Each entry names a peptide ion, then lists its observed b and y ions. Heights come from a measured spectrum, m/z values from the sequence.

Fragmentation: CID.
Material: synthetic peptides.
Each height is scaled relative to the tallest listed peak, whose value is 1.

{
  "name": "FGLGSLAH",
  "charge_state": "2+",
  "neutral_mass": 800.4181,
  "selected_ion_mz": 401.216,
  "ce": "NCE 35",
  "moz": [156.077,205.097,227.114,299.171,318.181,327.682,340.198,375.203,427.230,462.235,484.251,597.336,646.356,654.357],
  "abundance": [0.12,0.39,0.04,0.20,0.26,0.02,0.07,0.08,0.16,0.02,1.00,0.53,0.02,0.25],
  "ann": ["y1","b2","y2","y6(2+)","b3","y7(2+)","y3","b4","y4","b5","y5","y6","b7","y7"]
}

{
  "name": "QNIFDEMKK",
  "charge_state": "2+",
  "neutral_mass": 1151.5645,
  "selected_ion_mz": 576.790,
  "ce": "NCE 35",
  "moz": [243.109,268.149,275.208,356.193,399.197,406.248,455.739,503.261,512.760,535.291,618.288,650.318,747.331,797.386,878.371,910.470,1006.466,1024.513],
  "abundance": [0.19,0.02,0.10,0.19,0.06,0.19,0.18,0.15,0.15,0.97,0.21,0.37,0.06,1.00,0.08,0.40,0.15,0.06],
  "ann": ["b2","y4(2+)","y2","b3","y6(2+)","y3","y7(2+)","b4","y8(2+)","y4","b5","y5","b6","y6","b7","y7","b8","y8"]
}

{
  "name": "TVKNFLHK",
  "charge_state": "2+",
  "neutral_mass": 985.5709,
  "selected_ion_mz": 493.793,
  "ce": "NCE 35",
  "moz": [147.113,201.123,284.172,329.218,393.735,397.256,420.740,443.261,544.324,590.330,658.367,703.414,786.462,840.473],
  "abundance": [0.07,0.18,0.13,0.05,1.00,0.07,0.25,0.31,0.11,0.05,0.57,0.15,0.82,0.41],
  "ann": ["y1","b2","y2","b3","y6(2+)","y3","b7(2+)","b4","y4","b5","y5","b6","y6","b7"]
}

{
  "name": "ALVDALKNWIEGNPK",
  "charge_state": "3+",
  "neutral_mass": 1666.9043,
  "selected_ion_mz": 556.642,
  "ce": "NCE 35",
  "moz": [185.128,244.166,272.640,284.197,329.182,399.224,413.245,415.230,422.222,506.285,543.291,544.273,583.345,599.833,627.348,635.351,655.859,657.357,692.865,712.880,742.399,798.941,825.483,843.436,1011.562],
  "abundance": [0.06,0.01,0.01,0.01,0.03,0.02,0.03,0.04,0.06,0.04,0.05,0.20,0.04,0.02,0.03,0.02,0.02,0.04,0.11,0.02,1.00,0.03,0.04,0.02,0.02],
  "ann": ["b2","y2","y5(2+)","b3","y6(2+)","b4","b8(2+)","y4","y7(2+)","b9(2+)","y9(2+)","y5","b6","y10(2+)","b11(2+)","y11(2+)","b12(2+)","y6","y12(2+)","b13(2+)","y13(2+)","y14(2+)","b8","y7","b9"]
}

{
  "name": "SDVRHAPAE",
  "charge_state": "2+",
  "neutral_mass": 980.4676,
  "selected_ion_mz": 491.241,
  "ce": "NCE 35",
  "moz": [219.098,298.151,316.150,333.670,382.196,387.187,390.212,417.714,447.725,458.236,524.246,595.295,666.332,680.347,779.416,834.422],
  "abundance": [0.04,0.02,0.42,0.03,0.14,0.10,1.00,0.56,0.04,0.04,0.03,0.11,0.55,0.05,0.01,0.02],
  "ann": ["y2","b5(2+)","y3","b6(2+)","b7(2+)","y4","y7(2+)","b8(2+)","y8(2+)","b4","y5","b5","b6","y6","y7","b8"]
}

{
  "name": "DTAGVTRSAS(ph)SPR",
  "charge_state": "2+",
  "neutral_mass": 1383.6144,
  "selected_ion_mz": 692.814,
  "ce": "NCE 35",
  "moz": [272.172,345.140,359.204,444.209,471.214,526.202,545.257,549.259,584.777,597.239,635.301,684.271,701.358,788.390,840.372,859.427,941.420,1026.425,1113.457],
  "abundance": [0.07,0.02,0.28,0.01,0.01,0.03,0.02,0.04,0.03,0.03,1.00,0.37,0.04,0.02,0.01,0.04,0.04,0.01,0.02],
  "ann": ["y2","b4","y3","b5","y8(2+)","y4","b6","y10(2+)","y11(2+)","y5","y12(2+)","y6","b7","b8","y7","b9","y8","b10","b11"]
}

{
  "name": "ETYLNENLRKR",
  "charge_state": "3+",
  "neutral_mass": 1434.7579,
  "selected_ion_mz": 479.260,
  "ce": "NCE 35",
  "moz": [343.725,408.246,465.267,521.809,603.341],
  "abundance": [0.07,0.27,1.00,0.45,0.23],
  "ann": ["y5(2+)","y6(2+)","y7(2+)","y8(2+)","y9(2+)"]
}

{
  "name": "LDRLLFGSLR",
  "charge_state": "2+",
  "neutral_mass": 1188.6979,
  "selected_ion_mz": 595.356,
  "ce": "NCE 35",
  "moz": [175.119,385.219,432.257,481.301,498.303,538.814,579.325,611.388,692.409,758.456,805.493,815.477,902.509,1015.594],
  "abundance": [0.02,0.05,0.05,1.00,0.01,0.03,0.11,0.03,0.10,0.04,0.15,0.02,0.06,0.07],
  "ann": ["y1","b3","y4","y8(2+)","b4","y9(2+)","y5","b5","y6","b6","y7","b7","b8","b9"]
}

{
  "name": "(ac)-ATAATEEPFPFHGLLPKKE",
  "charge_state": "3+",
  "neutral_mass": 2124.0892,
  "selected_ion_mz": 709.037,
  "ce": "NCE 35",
  "moz": [215.103,276.155,286.140,357.177,392.750,458.225,461.279,501.303,583.340,587.267,614.387,656.874,671.309,699.820,716.310,769.922,784.493,834.443,884.967,920.486,921.552,956.004,1006.528,1165.673],
  "abundance": [0.02,0.02,0.13,0.11,0.01,0.06,0.02,0.09,0.22,0.01,0.04,0.03,0.22,0.02,0.01,0.28,0.02,0.40,1.00,0.74,0.30,0.15,0.02,0.02],
  "ann": ["b2","y2","b3","b4","y7(2+)","b5","y8(2+)","y4","y10(2+)","b6","y5","y11(2+)","b12(2+)","b13(2+)","b7","y13(2+)","y7","y14(2+)","y15(2+)","y16(2+)","y8","y17(2+)","y18(2+)","y10"]
}